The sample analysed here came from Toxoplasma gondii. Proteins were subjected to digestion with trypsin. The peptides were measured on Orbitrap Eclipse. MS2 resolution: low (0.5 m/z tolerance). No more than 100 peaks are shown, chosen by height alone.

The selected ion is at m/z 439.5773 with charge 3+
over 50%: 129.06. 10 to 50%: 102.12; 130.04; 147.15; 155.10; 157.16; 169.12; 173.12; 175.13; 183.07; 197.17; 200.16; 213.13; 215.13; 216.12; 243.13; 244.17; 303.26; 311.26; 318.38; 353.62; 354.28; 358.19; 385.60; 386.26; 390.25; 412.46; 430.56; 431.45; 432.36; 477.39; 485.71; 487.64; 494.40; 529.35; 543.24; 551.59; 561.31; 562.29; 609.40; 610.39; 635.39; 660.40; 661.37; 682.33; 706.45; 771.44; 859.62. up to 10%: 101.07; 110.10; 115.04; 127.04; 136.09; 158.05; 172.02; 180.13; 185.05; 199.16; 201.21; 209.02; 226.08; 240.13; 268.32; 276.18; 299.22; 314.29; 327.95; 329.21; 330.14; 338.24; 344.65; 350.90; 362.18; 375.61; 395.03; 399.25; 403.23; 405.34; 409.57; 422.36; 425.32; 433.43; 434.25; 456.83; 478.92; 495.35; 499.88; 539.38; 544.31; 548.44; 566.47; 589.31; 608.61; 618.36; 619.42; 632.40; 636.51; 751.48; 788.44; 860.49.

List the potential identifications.
SKLEAQVEEKR (very high)

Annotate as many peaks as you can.
y4 561.31
y1 175.13
y5 660.40
y7^2 430.56
y2 303.26
y9^2 551.59
y3 432.36
y5 13C 661.37
b3-H2O 311.26
b5 529.35
y1-H2O 157.16
y4 13C 562.29
y6 788.44
b3 or b6^2 329.21
y6^2 395.03
b2-NH3 199.16
y3 13C 433.43

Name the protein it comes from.
Tola protein (TGME49_231840, A0A125YG78), residues 417 to 427.

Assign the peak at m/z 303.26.
That peak, m/z 303.26, is y2: the last 2 residues (KR), charge 1+.

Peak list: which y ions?
y1, y2, y3, y4, y5, y6, y7 and y9.

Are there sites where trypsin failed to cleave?
Missed sites: 2, after K2 and K10.